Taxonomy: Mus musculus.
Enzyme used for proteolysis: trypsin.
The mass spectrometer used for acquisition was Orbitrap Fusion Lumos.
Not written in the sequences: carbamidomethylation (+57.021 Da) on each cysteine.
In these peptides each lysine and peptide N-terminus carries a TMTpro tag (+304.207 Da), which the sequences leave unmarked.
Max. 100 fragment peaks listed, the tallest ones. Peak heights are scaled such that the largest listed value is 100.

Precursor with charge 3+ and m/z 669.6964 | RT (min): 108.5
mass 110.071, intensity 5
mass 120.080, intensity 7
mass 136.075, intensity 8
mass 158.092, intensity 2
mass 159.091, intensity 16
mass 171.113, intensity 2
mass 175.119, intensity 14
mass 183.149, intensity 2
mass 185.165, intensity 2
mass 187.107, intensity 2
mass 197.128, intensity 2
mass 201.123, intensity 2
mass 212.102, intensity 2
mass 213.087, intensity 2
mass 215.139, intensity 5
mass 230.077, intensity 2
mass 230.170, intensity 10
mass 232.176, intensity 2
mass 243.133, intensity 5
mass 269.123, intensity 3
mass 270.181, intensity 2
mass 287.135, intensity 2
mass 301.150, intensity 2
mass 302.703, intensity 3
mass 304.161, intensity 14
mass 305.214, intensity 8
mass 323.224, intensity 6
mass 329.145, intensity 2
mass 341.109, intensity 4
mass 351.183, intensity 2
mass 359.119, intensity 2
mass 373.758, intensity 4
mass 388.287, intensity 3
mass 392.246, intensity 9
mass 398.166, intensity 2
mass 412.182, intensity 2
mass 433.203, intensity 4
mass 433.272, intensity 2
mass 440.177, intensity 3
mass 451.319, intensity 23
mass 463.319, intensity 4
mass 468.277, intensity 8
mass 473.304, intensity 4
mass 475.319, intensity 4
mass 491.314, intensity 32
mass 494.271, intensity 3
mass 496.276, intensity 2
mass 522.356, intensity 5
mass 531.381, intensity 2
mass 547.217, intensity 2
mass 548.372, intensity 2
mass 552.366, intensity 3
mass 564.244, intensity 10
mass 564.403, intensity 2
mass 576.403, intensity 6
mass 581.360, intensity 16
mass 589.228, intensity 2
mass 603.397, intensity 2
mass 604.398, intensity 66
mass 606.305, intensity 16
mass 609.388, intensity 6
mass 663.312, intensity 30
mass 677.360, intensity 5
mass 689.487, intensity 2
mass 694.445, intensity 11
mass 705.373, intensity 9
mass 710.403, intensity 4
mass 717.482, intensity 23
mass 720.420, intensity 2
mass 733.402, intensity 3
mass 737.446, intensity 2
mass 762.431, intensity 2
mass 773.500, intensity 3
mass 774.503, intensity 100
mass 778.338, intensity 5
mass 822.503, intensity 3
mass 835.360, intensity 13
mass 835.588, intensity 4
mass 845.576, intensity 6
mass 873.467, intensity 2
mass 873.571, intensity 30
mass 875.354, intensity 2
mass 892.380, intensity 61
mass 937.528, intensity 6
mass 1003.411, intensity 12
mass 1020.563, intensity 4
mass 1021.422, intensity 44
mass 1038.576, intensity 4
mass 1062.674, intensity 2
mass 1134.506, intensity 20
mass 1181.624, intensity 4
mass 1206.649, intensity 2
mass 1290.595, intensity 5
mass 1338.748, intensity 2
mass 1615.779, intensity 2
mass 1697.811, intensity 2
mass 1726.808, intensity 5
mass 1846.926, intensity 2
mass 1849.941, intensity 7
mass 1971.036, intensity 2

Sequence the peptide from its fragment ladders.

Precursor m/z 669.6964 at 3+ works out to 2006.067 Da neutral mass.

The y ions, taken from the C-terminus, build up from water plus a proton (19.018):
y1 175.119: +156.101 = R
y2 304.161: +129.042 = E
y3 433.203: +129.042 = E
y4 564.244: +131.041 = M
y5 663.312: +99.068 = V
y6 778.338: +115.026 = D
y7 835.360: +57.022 = G
y8 892.380: +57.020 = G
y9 1021.422: +129.042 = E
y10 1134.506: +113.084 = L/I
y ion 1290.595: +156.089 = a gap, perhaps R, or G + V
Interval from the last y ion to the full peptide (MH+): 716.48 = a gap that this step does not resolve

b ladder (N-terminus first), start = proton (1.007):
b1 392.246: +391.239 = S with the terminal +304.21
b2 491.314: +99.068 = V
b3 604.398: +113.084 = L/I
b4 717.482: +113.084 = L/I
b5 774.503: +57.021 = G
b6 873.571: +99.068 = V

The spectrum matches SVIIGVIEGGDVMEER, whose calculated mass is 2006.068 Da. The ladders do not distinguish L from I.

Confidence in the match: confident, 99%
Identified fragments:
m/z 175.119: y1
m/z 304.161: y2
m/z 433.203: y3
m/z 564.244: y4
m/z 663.312: y5
m/z 778.338: y6
m/z 835.360: y7
m/z 892.380: y8
m/z 1021.422: y9
m/z 1134.506: y10
m/z 1290.595: y12
m/z 392.246: b1
m/z 491.314: b2
m/z 604.398: b3
m/z 717.482: b4
m/z 774.503: b5
m/z 873.571: b6
m/z 158.092: y1-NH3
m/z 287.135: y2-NH3
m/z 547.217: y4-NH3
m/z 875.354: y8-NH3
m/z 1003.411: y9-H2O
m/z 473.304: b2-H2O
m/z 463.319: a2
m/z 576.403: a3
m/z 689.487: a4
m/z 845.576: a6
m/z 171.113: int(IG)
m/z 215.139: int(IE-CO)
m/z 230.077: int(GGD)
m/z 243.133: int(IE)
m/z 270.181: int(IGV)
m/z 329.145: int(GGDV)
m/z 359.119: int(EGGD)
m/z 305.214: cleaved tag